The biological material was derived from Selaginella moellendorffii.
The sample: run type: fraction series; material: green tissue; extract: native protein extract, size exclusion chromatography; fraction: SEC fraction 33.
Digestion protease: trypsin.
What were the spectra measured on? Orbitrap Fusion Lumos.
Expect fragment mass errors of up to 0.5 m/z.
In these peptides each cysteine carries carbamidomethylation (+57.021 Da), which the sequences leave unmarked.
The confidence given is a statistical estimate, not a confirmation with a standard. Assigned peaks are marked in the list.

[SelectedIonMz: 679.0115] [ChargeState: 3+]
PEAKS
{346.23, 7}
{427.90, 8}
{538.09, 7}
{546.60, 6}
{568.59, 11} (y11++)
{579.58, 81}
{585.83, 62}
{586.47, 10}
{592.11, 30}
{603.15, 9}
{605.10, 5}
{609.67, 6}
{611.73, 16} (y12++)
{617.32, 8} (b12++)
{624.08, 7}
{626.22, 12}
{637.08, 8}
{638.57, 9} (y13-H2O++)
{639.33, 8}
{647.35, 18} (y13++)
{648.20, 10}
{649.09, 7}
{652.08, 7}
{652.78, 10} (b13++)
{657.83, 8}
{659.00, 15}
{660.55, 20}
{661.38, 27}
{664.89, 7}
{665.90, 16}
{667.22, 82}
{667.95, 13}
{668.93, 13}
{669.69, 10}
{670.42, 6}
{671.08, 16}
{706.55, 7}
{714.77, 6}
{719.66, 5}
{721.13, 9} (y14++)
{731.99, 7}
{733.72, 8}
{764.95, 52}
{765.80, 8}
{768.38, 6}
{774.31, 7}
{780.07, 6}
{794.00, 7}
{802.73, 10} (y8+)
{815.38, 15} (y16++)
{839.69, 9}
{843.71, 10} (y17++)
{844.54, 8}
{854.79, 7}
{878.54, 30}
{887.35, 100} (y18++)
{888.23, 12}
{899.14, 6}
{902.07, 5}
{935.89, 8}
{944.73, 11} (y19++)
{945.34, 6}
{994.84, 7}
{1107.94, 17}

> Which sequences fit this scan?
FDSGTSM[Oxidation]ASPHVAGLSTLLK, probability 0.99

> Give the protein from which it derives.
Uncharacterized protein AIR3L6-2 (AIR3L6-2, D8SHN5), residues 499 to 518; the same sequence is also encoded elsewhere (other genes: 1).